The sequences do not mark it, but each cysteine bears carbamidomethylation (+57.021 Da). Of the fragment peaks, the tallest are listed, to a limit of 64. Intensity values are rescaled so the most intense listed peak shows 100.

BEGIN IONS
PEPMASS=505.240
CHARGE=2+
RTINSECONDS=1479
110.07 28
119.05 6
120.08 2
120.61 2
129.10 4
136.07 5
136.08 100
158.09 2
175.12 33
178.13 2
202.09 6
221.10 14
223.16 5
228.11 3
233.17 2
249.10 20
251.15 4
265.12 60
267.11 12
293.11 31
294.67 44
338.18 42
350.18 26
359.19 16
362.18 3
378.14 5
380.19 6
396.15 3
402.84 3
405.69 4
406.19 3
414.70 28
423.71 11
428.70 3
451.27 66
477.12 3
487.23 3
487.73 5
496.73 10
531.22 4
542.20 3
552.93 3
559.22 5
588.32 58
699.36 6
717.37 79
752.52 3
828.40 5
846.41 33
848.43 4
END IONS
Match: YEEHIYR [near certain]
Mods: none
Calculated mass: 1008.4665 Da
Bond coverage: 6 of 6
Protein: Paired amphipathic helix protein Sin3a (SIN3A, Q96ST3)
Position in protein: 605-611
Precursor neutral mass: 1008.465 Da
Residues whose order the peaks leave open: none
Labelled peaks:
ion	m/z
immonium Y	136.08
y5	717.37
y3	451.27
a2	265.12
y4	588.32
y4++	294.67
y2	338.18
y6	846.41
y1	175.12
b2	293.11
y6-H2O++	414.70
immonium H	110.07
y5-H2O++	350.18
int. EH-H2O	249.10
y5++	359.19
int. EH	267.11
y6++	423.71
precursor-NH3++	496.73
y5-H2O	699.36
int. EHI	380.19
int. HI-CO	223.16
y6-H2O	828.40
int. EEH-H2O	378.14
int. HI	251.15
int. EEH	396.15
y1-NH3	158.09

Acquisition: The origin of the sample is Homo sapiens. The experiment used HCD for fragmentation.